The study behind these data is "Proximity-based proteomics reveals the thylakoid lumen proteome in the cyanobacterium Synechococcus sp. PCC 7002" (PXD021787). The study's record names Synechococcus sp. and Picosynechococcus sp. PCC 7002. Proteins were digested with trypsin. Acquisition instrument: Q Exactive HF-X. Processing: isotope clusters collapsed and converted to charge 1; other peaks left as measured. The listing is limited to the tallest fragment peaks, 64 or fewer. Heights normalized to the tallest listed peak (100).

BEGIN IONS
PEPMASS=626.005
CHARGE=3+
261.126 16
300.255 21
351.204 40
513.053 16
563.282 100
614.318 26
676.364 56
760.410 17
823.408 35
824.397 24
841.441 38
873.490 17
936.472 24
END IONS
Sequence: GSKGGLNVGAVLM(ox)LPDGFK (prob. 90%)
Mods: oxidation on M13; Molecular formula: C83H138N22O25S; Theoretical neutral mass: 1874.9924 Da; Intensity explained: 78%; Cleavages seen: 7 of 18; Precursor neutral mass: 1874.993 Da; Peptide ends: one end was not made by the enzyme; Residues the ladder does not order: G1-N7, V8-A10, P15-D16, G17-K19
Ions assigned: [(261.126, "int. LM(ox)"), (351.204, "y3"), (563.282, "y5"), (614.318, "b7"), (676.364, "y6"), (823.408, "y7"), (841.441, "b10"), (936.472, "y8")]